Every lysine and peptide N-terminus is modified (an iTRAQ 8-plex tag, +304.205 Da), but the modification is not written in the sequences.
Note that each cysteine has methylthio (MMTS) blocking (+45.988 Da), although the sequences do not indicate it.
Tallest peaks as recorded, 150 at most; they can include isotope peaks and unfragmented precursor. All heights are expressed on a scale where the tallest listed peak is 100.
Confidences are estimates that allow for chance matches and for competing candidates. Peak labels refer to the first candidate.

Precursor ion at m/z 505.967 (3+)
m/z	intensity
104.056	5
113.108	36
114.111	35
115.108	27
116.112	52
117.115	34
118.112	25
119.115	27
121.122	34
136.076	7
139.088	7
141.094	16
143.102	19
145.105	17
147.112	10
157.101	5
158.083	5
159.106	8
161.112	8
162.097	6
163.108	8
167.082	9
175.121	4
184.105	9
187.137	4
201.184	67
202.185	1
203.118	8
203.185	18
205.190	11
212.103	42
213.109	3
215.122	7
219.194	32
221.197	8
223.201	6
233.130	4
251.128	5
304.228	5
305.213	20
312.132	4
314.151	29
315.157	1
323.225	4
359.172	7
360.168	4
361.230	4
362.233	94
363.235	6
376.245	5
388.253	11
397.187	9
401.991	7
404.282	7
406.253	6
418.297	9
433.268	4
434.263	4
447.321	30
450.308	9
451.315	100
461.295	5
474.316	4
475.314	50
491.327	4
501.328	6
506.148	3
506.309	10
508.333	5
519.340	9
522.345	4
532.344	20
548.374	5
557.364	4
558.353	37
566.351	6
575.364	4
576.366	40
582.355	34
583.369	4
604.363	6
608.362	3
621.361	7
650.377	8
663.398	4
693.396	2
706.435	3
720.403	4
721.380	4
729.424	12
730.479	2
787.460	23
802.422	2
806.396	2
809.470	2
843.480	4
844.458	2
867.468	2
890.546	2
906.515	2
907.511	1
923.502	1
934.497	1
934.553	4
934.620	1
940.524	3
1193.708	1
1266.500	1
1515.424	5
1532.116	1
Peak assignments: tag reporter (113.108) | tag reporter (114.111) | tag reporter (115.108) | tag reporter (116.112) | tag reporter (117.115) | tag reporter (118.112) | tag reporter (119.115) | tag reporter (121.122) | int(PN) (212.103) | intact tag (305.213) | int(PNF) (359.172) | b1 (362.233) | b1 iso1 (363.235) | a2 (447.321) | y1 (451.315) | b2 (475.314) | a3 (548.374) | b3-18 (558.353) | b3 (576.366) | y2 (582.355) | y3 (729.424) | b5 (787.460) | y4 (843.480) | y5-17 (923.502) | y5 (940.524)
Sequences that fit: {"GITPNFMK": "99%"}
Chemical formula: C55[13C]14H114N16[15N]2O17S | Theoretical neutral mass: 1514.8740 Da | Explained intensity: 57% | Bonds covered: 7 of 7 | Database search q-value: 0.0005 | Observed mass: 1514.879 Da | Residues the ladder does not order: none

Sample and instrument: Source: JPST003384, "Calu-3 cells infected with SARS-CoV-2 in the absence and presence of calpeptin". Organism of origin: Homo sapiens. Experimental condition: strain: Calu-3; material: cells. The protein sample was treated with trypsin for digestion. The data come from TripleTOF 5600.